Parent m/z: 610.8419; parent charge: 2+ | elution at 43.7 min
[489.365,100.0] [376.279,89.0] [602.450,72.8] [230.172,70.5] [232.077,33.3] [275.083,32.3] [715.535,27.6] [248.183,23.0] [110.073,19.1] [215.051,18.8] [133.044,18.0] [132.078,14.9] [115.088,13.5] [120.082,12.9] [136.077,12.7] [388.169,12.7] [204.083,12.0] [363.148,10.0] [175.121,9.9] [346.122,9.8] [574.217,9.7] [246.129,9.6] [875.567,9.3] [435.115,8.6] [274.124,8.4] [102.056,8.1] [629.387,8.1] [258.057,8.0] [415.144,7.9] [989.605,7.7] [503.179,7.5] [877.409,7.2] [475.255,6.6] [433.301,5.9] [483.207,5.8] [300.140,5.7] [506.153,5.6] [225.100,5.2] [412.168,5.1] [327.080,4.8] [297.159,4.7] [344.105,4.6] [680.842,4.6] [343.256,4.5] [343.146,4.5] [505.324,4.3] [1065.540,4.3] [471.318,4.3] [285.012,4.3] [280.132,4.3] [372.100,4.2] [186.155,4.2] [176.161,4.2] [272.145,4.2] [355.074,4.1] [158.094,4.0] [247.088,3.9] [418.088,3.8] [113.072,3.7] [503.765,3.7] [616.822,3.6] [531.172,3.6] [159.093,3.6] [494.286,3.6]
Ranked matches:
  AC[Carbamidomethyl]NC[Carbamidomethyl]LLLK[TMT6plex] | 0.99
PTMs: carbamidomethylation on C2, carbamidomethylation on C4 and a TMT 6/10/11-plex tag on K8
Molecular formula: C49[13C]4H94N13[15N]O14S2
Calculated mass: 1219.6620 Da
Backbone bonds with an ion: 6 of 7
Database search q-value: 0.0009
Order taken from the database: A1-C2
Peak identities:
imm C(cam): 133.044
a2+: 204.083
whole tag: 230.172
b2+: 232.077
int. C[Carbamidomethyl]L-CO: 246.129
int. C[Carbamidomethyl]N-CO: 247.088
int. C[Carbamidomethyl]L: 274.124
int. C[Carbamidomethyl]N: 275.083
b3+: 346.122
y1+: 376.279
int. NC[Carbamidomethyl]L: 388.169
int. C[Carbamidomethyl]NC[Carbamidomethyl]: 435.115
y2+: 489.365
b4+: 506.153
y3+: 602.450
y4+: 715.535
y5+: 875.567
y6+: 989.605

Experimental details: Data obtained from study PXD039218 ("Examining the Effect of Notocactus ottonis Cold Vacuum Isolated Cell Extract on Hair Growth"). Sample conditions: organism: Mus musculus; material: skin; treatment: vehicle (propylene glycol, ethanol, water); time: 1 week; fraction: 4. Protease for the digest: trypsin. Setup: Q Exactive, HCD.